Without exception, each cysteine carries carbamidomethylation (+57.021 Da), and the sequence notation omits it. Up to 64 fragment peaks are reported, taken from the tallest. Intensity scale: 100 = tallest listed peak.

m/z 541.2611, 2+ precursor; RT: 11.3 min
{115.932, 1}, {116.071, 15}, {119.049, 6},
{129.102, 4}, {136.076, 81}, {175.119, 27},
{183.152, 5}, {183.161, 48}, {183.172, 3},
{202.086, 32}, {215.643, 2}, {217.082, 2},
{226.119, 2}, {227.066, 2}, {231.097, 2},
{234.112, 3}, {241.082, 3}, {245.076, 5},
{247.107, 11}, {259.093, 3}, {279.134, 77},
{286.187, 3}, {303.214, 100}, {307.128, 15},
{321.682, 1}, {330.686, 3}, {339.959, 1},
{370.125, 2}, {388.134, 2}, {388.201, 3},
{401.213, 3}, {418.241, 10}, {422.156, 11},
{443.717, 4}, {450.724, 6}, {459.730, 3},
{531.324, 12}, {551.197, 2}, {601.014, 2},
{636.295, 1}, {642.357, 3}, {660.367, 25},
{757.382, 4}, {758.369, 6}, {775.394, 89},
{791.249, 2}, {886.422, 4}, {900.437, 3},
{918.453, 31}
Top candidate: YEEEIN(deam)KR
Conf.: confident
Chemical formula: C46H72N12O18
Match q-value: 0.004
Ion assignments:
ion	m/z
y1	175.119
y2	303.214
y3	418.241
y4	531.324
y5	660.367
y5++	330.686
y7	918.453
y7++	459.730
b3	422.156
b4	551.197
y2-NH3	286.187
y3-NH3	401.213
y5-H2O	642.357
y5-H2O++	321.682
y7-H2O	900.437
y7-H2O++	450.724
internal EE-CO	231.097
internal EE-H2O	241.082
internal EE	259.093
internal EEE-H2O	370.125
internal EEE	388.134
imm. Y	136.076

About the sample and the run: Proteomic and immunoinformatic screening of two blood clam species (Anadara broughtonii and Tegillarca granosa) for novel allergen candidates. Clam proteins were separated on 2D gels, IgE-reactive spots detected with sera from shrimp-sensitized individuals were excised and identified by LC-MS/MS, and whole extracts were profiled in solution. Proteins were cut into peptides with trypsin. The experiment used Orbitrap Exploris 240 as its mass spectrometer.